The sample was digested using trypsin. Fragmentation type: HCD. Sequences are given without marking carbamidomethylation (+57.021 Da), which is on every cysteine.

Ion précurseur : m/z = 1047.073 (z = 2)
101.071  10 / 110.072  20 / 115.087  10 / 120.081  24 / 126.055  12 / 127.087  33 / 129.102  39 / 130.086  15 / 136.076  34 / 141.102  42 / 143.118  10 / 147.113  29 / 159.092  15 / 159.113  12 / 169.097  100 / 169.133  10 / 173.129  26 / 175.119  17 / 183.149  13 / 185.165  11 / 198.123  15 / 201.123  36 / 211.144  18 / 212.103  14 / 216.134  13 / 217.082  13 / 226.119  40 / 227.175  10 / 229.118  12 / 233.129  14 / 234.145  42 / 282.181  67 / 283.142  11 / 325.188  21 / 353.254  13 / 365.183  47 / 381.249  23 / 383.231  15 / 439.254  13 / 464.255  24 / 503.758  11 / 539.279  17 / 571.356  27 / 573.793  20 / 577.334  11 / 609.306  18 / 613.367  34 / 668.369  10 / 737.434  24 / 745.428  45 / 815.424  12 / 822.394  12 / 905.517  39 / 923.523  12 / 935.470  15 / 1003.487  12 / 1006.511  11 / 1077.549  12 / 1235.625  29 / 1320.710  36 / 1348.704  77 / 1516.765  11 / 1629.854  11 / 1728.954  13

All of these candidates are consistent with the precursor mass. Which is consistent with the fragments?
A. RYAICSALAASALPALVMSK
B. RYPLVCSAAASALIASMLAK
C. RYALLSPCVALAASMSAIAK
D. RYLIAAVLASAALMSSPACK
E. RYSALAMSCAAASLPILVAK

A, i.e. RYAICSALAASALPALVMSK.

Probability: 90%
Assigned peaks: 1348.704 b13, 282.181 internal ALP, 365.183 y3, 745.428 y7, 234.145 y2, 129.102 y1-H2O, 1320.710 a13, 136.076 immonium Y, 1235.625 b12, 147.113 y1, 464.255 y4, 381.249 internal PALV, 573.793 b11-H2O++, 609.306 b12-H2O++, 539.279 b10++, 935.470 b8, 130.086 y1-NH3, 216.134 y2-H2O, 1728.954 b17, 822.394 b7, 1077.549 b10, 1516.765 b15, 577.334 y5, 1006.511 b9, 1629.854 b16